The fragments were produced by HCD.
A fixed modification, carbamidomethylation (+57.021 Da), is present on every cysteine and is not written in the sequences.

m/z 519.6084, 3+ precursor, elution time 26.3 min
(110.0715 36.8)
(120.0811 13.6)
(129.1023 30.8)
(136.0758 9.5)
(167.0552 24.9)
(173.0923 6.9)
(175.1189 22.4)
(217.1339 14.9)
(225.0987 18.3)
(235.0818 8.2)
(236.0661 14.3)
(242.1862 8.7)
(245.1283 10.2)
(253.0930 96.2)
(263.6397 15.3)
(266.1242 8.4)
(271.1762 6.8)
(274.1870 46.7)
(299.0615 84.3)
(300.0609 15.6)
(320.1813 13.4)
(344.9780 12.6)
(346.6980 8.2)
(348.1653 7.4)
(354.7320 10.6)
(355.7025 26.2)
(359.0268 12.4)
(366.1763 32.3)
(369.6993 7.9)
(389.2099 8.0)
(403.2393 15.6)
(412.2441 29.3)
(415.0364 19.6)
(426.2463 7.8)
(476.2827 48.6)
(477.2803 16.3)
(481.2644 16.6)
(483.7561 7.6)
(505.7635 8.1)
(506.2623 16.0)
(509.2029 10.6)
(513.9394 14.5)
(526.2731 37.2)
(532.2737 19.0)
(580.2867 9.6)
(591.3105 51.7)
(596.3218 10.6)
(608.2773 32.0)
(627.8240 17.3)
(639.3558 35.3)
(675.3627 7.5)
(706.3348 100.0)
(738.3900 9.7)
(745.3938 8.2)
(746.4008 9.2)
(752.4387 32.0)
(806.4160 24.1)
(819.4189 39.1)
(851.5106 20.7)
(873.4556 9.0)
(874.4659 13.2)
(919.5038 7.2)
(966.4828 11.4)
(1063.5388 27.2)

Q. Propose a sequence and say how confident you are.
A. DHLKPFLDDSTLR [0.99]

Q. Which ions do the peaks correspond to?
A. immonium H (110.0715) | immonium F (120.0811) | y1+ (175.1189) | PF-CO internal (217.1339) | a2+ (225.0987) | b2-H2O+ (235.0818) | LK internal (242.1862) | PF internal (245.1283) | b2+ (253.0930) | y2-NH3+ (271.1762) | b3-H2O+ (348.1653) | b3+ (366.1763) | b6++ (369.6993) | b7++ (426.2463) | y4+ (476.2827) | y12+++ (481.2644) | b8++ (483.7561) | y9++ (532.2737) | y5+ (591.3105) | y10++ (596.3218) | y6+ (706.3348) | b6+ (738.3900) | y7+ (819.4189) | y8+ (966.4828) | y9+ (1063.5388)